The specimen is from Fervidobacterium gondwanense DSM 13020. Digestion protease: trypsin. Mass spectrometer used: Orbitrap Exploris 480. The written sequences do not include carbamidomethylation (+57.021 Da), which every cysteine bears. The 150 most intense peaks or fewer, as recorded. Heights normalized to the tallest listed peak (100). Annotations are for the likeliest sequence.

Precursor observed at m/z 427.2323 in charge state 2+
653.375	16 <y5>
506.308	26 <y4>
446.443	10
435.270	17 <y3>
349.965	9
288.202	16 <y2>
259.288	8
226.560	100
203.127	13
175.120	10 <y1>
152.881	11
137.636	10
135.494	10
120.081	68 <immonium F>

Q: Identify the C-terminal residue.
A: It is arginine (R).

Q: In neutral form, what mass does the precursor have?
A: Applying (m/z − 1.00728) × 2 yields 852.450 Da.

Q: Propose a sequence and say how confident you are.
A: EAFAFLR, probability 99%

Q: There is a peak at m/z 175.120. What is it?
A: The ion y1 gives the peak at m/z 175.120; it corresponds to the last residue (R), charge 1+.

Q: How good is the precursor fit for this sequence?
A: Calculated m/z 427.2320 implies an error of +0.8 ppm.

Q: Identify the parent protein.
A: Carbohydrate ABC transporter substrate-binding protein, CUT1 family (SAMN02745226_02043, A0A1M7TIH5), residues 321 to 327.